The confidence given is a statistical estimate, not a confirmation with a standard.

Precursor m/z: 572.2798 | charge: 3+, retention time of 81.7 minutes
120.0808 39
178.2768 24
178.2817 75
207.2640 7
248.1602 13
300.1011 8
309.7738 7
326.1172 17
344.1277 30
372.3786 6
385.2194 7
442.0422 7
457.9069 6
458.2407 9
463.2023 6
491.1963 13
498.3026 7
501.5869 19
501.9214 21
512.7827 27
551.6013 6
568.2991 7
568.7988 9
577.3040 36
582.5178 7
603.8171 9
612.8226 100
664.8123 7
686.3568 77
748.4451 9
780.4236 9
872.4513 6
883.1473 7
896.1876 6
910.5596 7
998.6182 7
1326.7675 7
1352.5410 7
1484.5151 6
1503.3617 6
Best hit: [-17.0265]-QTMFAEFEHLIHTK
Match confidence: firm, 99%
Mods: cyclisation to pyroglutamate on the N-terminus
Precursor mass error: -0.5 ppm
Backbone bonds with an ion: 9 of 13
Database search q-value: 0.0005
Source protein: Oligopeptidase PepF (pepF, O31605)
Location: 526-539
Protein's organism: Bacillus subtilis
Precursor neutral mass: 1713.818 Da
Residues the ladder does not order: Q1-T2, F7-E8, H9-L10, T13-K14
Ions assigned:
m/z 120.0808: imm(F)
m/z 248.1602: y2
m/z 326.1172: b3-H2O
m/z 344.1277: b3
m/z 385.2194: y3
m/z 457.9069: y11³⁺
m/z 458.2407: y11³⁺+i
m/z 463.2023: a4
m/z 491.1963: b4
m/z 498.3026: y4
m/z 501.5869: y12³⁺
m/z 501.9214: y12³⁺+i
m/z 512.7827: y8²⁺
m/z 568.2991: y9-H2O²⁺
m/z 568.7988: y9-H2O²⁺+i
m/z 577.3040: y9²⁺
m/z 603.8171: y10-H2O²⁺
m/z 612.8226: y10²⁺
m/z 686.3568: y11²⁺
m/z 748.4451: y6

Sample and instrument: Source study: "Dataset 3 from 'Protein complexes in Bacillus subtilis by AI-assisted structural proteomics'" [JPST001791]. Sample source (organism): Bacillus subtilis subsp. subtilis str. 168. Peptides were generated by digestion with trypsin. Data were collected on Orbitrap Fusion Lumos.